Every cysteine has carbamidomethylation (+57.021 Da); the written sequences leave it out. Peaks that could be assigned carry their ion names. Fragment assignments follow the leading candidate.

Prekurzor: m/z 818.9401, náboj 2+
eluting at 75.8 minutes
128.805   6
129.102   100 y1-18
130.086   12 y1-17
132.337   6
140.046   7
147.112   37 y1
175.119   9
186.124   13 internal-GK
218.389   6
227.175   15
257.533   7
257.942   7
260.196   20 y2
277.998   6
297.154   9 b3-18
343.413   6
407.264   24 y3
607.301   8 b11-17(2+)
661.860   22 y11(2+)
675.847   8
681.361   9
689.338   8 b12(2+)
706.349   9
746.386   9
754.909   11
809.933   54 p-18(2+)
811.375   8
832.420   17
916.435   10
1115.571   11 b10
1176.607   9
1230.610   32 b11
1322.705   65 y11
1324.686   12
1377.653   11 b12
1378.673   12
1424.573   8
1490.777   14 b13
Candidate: EGKPAVDRYVDFLK, 0.90
Molecular formula: C75H117N19O22; Matched intensity: 69%; Backbone bonds with an ion: 5 of 13; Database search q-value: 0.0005; Taxon: Bacillus atrophaeus

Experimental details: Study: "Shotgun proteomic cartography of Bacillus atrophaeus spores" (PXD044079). Taxon: Bacillus atrophaeus ATCC 9372. Cleaved with trypsin. For these measurements the instrument was Q Exactive HF.